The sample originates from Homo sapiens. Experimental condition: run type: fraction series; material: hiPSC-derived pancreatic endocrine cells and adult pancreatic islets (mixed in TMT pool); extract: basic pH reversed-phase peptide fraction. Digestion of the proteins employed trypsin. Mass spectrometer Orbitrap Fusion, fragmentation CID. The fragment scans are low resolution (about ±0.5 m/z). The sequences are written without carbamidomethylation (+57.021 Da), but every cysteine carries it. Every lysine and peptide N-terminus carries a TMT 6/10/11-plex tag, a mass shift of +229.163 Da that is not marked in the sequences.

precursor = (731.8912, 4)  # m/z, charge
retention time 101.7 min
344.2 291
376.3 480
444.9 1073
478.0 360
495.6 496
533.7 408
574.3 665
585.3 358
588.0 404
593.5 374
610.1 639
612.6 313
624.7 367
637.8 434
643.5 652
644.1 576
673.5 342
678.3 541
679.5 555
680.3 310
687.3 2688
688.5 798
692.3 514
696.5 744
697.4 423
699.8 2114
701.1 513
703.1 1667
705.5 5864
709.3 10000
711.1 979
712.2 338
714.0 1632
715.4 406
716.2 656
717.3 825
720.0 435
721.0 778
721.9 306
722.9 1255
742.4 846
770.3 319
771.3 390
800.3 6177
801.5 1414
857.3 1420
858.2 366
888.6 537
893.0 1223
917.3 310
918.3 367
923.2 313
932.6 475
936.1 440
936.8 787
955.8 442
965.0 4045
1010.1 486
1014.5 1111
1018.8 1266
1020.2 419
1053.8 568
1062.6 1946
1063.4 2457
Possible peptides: {"NVMLLPVGSADDGAHSQN[Deamidated]EKLNR": "85%", "NVMLLPVGSADDGAHSQ[Deamidated]NEKLNR": "5%"}
PTMs: deamidation on N18
Formula: C118[13C]8H208N34[15N]2O41S
Calculated mass: 2923.5227 Da
Cleavages seen: 10 of 22
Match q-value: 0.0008
Residues whose order the peaks leave open: V2-M3, G8-S9, D11-G13, A14-N18, E19-R23
Peak assignments under the best match: 344.2 = b1; 444.9 = y5(2+); 574.3 = b3; 687.3 = b4; 709.3 = y18(3+); 714.0 = y10(2+); 742.4 = y11(2+) or y4-17; 800.3 = y12(2+) or b5; 857.3 = y13(2+); 893.0 = y14(2+); 965.0 = y16(2+); 1014.5 = y17(2+); 1018.8 = b18(2+); 1063.4 = y18(2+)